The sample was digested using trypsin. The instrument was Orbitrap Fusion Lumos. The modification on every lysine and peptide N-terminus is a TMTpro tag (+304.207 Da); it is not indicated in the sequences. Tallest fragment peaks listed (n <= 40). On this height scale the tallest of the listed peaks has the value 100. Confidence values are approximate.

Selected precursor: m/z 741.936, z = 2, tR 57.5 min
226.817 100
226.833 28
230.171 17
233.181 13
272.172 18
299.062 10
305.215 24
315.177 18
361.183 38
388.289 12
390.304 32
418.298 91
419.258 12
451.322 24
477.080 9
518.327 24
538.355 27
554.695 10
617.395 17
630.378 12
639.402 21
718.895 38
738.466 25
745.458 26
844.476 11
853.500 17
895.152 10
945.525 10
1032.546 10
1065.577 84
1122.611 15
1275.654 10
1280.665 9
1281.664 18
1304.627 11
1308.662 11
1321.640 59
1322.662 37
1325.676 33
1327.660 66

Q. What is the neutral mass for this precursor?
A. Mass (neutral) 1481.857 Da, computed as (m/z − 1.00728) × 2.

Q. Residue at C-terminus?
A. That is lysine (K).

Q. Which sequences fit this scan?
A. LPDDVTSK
Est. probability: 99%

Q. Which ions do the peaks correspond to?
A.
305.215 tag ion
390.304 a1
418.298 b1
451.322 y1
538.355 y2
630.378 b3
639.402 y3
738.466 y4
844.476 b5
853.500 y5
945.525 b6
1032.546 b7
1065.577 y7